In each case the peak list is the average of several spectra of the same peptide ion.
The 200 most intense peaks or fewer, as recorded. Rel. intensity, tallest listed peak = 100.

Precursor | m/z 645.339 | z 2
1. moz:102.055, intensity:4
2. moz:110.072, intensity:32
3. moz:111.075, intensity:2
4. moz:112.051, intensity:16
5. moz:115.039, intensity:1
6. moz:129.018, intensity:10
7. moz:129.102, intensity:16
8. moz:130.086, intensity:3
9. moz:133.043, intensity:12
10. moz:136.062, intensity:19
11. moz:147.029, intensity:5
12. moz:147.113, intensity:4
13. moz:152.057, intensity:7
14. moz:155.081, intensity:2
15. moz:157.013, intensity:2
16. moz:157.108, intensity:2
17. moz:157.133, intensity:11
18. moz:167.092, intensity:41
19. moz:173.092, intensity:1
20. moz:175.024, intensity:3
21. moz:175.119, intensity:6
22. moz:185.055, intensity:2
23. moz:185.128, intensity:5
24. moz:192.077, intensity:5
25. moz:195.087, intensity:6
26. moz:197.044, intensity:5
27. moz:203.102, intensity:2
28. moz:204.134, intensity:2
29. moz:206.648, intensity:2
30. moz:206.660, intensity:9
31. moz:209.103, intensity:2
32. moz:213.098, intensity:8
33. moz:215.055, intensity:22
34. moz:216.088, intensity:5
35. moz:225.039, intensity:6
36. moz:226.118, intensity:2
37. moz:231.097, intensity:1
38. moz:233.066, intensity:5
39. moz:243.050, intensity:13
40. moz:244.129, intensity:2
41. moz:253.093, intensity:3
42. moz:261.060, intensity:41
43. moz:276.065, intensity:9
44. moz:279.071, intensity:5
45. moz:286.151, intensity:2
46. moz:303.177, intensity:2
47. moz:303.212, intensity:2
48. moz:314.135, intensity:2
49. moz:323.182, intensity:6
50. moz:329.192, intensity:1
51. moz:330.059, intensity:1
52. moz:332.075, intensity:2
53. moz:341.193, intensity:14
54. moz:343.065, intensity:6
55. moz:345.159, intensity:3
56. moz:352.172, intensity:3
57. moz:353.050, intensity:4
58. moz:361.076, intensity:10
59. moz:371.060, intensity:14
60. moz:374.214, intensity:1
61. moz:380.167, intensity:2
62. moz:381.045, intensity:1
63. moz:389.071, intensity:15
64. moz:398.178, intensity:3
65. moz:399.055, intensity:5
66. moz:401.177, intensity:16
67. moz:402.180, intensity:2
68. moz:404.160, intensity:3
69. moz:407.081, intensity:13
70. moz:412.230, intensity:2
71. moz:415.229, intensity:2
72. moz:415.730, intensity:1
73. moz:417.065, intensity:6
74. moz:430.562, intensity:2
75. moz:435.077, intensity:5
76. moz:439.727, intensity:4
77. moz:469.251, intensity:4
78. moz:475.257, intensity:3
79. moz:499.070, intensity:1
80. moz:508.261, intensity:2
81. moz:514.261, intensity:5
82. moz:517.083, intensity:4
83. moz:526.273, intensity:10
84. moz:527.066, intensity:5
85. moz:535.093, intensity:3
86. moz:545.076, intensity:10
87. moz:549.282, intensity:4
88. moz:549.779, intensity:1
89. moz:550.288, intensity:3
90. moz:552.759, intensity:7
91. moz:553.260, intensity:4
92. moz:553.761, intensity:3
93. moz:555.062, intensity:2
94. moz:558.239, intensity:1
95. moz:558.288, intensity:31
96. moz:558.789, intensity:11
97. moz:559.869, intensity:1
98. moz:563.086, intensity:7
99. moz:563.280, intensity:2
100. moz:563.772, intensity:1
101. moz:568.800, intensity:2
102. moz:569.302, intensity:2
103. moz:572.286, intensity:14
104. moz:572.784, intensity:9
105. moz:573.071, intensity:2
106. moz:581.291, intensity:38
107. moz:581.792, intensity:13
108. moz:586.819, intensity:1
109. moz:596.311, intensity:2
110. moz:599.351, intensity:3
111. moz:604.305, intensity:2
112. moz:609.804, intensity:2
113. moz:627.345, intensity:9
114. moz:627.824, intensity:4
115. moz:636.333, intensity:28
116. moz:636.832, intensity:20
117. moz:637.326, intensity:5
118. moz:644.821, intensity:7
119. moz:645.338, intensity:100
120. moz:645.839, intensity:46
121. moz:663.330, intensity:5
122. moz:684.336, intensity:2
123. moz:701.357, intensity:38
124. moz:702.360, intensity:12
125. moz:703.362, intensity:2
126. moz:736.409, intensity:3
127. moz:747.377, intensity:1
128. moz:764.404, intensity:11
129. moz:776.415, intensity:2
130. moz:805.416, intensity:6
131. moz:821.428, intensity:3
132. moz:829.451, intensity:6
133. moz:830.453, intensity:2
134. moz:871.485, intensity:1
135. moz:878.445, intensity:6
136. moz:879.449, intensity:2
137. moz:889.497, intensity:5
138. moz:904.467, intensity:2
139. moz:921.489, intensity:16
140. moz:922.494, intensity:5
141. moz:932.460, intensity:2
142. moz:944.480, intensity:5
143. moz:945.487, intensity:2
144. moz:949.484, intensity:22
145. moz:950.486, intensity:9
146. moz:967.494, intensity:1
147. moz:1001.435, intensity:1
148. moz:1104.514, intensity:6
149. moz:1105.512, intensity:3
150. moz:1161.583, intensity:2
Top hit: REDLLHGGAH[Carbamidomethyl]K [secure]
Elemental formula: C54H88N20O17; Calculated mass: 1288.6636 Da; Explained intensity: 44%; Bond coverage: 9 of 10; Source protein: Tryptophan synthase beta chain (trpB, P0A879); Location: 77-87
Matched peaks:
y1	147.113
y2	341.193
y3	412.230
y4	469.251
y5	526.273
y6	663.330
y7	776.415
y8	889.497
b2	286.151
b3	401.177
b4	514.261
b5	627.345
b6	764.404
b7	821.428
b8	878.445
b8^2	439.727
b9	949.484
b10^2	572.286
y1-H2O	129.102
y1-NH3	130.086
y2-H2O	323.182
y10-H2O^2	558.288
b6-NH3	747.377
b9-NH3	932.460
b10-H2O^2	563.280
b10-NH3^2	563.772
a5	599.351
a6	736.409
a9	921.489
p-H2O^2	636.333
p^2	645.338
int GGAH[Carbamidomethyl]	380.167
imm. E	102.055
imm. H	110.072
imm. H isotope	111.075
b3 isotope	402.180
y10-H2O^2 isotope	558.789
b10^2 isotope	572.784
p-H2O^2 isotope	636.832
p-H2O^2 2nd isotope	637.326
p^2 isotope	645.839
b8 isotope	879.449
a9 isotope	922.494
b9 isotope	950.486

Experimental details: This sample is of Escherichia coli origin. Fragmentation | HCD.